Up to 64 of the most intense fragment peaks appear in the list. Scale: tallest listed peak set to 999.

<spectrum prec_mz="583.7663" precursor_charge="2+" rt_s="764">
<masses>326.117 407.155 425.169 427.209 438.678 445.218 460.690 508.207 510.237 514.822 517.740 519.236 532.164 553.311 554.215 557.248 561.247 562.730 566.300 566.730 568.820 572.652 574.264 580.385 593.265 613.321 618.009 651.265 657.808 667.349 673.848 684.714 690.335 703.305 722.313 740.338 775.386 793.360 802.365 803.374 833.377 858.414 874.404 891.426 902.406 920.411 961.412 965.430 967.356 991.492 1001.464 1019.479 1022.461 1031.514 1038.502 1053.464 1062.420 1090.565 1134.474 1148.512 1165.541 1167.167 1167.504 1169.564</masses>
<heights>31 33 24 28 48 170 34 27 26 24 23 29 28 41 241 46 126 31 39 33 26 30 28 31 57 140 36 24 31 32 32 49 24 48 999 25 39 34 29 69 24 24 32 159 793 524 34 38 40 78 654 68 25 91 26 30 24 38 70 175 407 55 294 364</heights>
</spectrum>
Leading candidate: (+42.01)-SHDTAPAPTVE 0.25; something else 0.75
Measured neutral mass: 1165.518 Da
Identified fragments: y(6) at 613.321, b(5) at 554.215, b(6) at 651.265, b(7) at 722.313, b(9) at 920.411, b(10) at 1019.479, b(10)²⁺ at 510.237, b(9)-H2O at 902.406, b(10)-H2O at 1001.464

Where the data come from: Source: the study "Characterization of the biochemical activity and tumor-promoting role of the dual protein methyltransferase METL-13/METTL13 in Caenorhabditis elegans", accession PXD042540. Derived from Caenorhabditis elegans. The study tests whether the C. elegans METTL13 ortholog METL-13 methylates elongation factor EEF-1A at the N-terminal G2 and at K55, as the human enzyme does. EEF-1A was enriched from wild-type and metl-13(tm6870) mutant worm extracts, and its methylation was measured by LC-MS/MS. The protease used was Glu-C.